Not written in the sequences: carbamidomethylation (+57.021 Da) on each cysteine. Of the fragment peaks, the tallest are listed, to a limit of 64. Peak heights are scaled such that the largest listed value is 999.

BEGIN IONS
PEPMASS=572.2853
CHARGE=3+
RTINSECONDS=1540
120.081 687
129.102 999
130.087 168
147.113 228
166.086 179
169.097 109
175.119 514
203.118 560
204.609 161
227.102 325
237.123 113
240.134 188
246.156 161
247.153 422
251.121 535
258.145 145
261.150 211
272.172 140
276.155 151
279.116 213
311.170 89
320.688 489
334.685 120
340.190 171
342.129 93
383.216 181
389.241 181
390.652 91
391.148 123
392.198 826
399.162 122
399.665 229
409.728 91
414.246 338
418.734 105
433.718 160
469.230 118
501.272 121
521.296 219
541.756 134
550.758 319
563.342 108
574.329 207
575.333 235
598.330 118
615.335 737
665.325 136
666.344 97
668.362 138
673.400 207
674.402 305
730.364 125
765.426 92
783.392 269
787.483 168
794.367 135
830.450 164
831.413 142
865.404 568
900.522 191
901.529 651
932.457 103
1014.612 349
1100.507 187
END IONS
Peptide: HRNLFDTTDPEIEK
How sure: almost certain
Mods: none; Molecular formula: C74H115N21O26; Calculated monoisotopic mass: 1713.8322 Da; Intensity explained: 41%; Backbone bonds with an ion: 10 of 13; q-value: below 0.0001; Taxon: Caulobacter vibrioides; Neutral mass: 1713.834 Da; Residues whose order the peaks leave open: H1-N3, P10-E11
Peaks accounted for: y1-H2O+ = 129.102; b6++ = 392.198; y5+ = 615.335; immonium F = 120.081; b9++ = 550.758; b6+ = 783.392; y1+ = 147.113; b4+ = 521.296; b4++ = 261.150; b9+ = 1100.507; y3+ = 389.241; y1-NH3+ = 130.087; b3++ = 204.609; b7-H2O++ = 433.718; y2+ = 276.155; y2-H2O+ = 258.145; y7+ = 831.413; b5+ = 668.362; b9-H2O++ = 541.756; y6+ = 730.364; b5++ = 334.685; internal-PEIE = 469.230; y8+ = 932.457; internal-DPE = 342.129

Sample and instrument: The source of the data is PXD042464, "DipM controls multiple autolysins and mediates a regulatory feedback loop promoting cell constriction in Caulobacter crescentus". The biological material was derived from Caulobacter vibrioides. Recorded for this sample: strain: NA1000 derivative; material: cells; extract: anti-FLAG co-immunoprecipitation after formaldehyde crosslinking. Proteins were digested with trypsin. MS2 spectra: HCD, acquired on Q Exactive Plus.